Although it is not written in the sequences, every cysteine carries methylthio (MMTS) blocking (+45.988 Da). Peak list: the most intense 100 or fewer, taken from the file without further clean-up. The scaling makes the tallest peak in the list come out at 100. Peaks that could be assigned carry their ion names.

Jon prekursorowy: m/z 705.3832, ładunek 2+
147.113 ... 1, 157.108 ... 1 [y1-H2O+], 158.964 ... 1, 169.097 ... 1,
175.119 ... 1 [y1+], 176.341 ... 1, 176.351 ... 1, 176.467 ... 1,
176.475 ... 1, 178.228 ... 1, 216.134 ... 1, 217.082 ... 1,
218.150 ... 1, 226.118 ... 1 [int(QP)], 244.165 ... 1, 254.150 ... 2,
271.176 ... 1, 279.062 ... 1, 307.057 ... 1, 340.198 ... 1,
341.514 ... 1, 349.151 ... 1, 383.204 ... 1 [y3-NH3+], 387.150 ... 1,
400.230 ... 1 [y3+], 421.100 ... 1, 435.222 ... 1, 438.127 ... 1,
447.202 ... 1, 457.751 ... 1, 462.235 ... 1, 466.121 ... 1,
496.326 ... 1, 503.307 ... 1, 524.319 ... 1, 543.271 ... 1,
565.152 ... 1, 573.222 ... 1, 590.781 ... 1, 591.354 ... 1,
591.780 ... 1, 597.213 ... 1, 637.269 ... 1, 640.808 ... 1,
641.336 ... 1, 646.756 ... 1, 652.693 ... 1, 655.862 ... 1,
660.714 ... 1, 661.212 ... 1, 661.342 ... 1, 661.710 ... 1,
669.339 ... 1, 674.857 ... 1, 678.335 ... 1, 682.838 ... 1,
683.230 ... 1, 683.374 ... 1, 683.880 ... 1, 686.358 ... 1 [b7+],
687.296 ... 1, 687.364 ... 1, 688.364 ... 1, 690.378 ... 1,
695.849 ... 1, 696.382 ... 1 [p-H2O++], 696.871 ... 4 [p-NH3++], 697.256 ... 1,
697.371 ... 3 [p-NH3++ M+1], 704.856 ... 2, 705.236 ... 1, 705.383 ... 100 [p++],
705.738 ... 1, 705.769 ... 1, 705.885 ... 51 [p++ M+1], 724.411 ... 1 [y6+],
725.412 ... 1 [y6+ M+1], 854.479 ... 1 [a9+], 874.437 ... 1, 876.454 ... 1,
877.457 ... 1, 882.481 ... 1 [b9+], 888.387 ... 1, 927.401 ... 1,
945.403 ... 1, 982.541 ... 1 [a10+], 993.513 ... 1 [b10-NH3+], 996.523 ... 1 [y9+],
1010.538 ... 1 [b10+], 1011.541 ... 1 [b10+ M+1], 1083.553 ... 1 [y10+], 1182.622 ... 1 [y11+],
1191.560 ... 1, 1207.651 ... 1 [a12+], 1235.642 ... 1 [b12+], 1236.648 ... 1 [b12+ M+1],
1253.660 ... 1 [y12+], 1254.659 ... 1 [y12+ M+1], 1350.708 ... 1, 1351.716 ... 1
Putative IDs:
#1 RAVSGNTPVQPQR | 99%
Mods: none | Theoretical neutral mass: 1408.7535 Da | Error: -1.2 ppm | Explained intensity: 89% | Protein's organism: Mus musculus

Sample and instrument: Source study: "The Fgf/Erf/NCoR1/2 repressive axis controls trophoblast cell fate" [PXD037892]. Sample source (organism): Mus musculus. Recorded for this sample: strain: TSGFP trophoblast stem cell line; material: trophoblast stem cells; genotype: Tbl1x-3xFlag overexpression; treatment: PD0325901; dose: 3 µM; extract: anti-FLAG co-immunoprecipitation of nuclear extract, on-bead digest; method: Orbitrap Fusion Lumos. The digesting enzyme was trypsin. How were the ions fragmented? By HCD.